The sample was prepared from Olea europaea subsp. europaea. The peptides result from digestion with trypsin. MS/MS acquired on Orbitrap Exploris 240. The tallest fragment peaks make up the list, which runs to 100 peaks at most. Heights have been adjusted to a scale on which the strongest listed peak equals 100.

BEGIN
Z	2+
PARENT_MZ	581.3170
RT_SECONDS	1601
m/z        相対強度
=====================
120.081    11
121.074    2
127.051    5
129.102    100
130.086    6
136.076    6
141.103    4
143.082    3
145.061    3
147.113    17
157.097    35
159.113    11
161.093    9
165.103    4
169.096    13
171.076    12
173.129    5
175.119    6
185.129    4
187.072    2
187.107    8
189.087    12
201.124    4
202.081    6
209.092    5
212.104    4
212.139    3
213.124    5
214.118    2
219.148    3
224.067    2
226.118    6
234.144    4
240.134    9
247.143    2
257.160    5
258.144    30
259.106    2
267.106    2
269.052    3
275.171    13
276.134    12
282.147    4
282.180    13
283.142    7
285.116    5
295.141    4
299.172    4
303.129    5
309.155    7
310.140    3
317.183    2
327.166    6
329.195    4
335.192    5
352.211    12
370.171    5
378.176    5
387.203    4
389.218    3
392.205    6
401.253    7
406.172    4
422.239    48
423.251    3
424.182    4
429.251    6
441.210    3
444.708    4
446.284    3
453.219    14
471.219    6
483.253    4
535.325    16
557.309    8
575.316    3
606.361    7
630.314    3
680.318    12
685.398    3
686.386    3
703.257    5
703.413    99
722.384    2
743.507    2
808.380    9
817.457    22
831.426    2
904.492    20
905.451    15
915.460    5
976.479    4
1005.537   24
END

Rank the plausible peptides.
1. GVTSNPAIFQK (prob. 99%)

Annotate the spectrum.
129.102 is a2; 703.413 is y6; 422.239 is y3; 157.097 is b2; 258.144 is b3; 1005.537 is y9; 817.457 is y7; 904.492 is y8; 147.113 is y1; 535.325 is y4; 169.096 is PA internal; 275.171 is y2; 282.180 is PAI internal; 171.076 is TS-H2O internal; 352.211 is y6(2+); 189.087 is TS internal; 276.134 is FQ internal; 120.081 is imm. F; 161.093 is TS-CO internal; 240.134 is b3-H2O; 557.309 is PAIFQ internal; 606.361 is y5; 283.142 is NPA internal; 130.086 is y1-NH3; 327.166 is b4-H2O; 429.251 is PAIF internal; 202.081 is SN internal; 257.160 is y2-H2O; 370.171 is SNPA internal; 303.129 is TSN internal; 173.129 is VT-CO internal; 141.103 is PA-CO internal; 201.124 is VT internal; 185.129 is AI internal; 212.104 is NP internal; 441.210 is b5-H2O; 686.386 is y6-NH3; 389.218 is IFQ internal; 722.384 is b8-H2O

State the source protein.
Transaldolase (OLEA9_A087160, A0A8S0RF58), residues 113 to 123.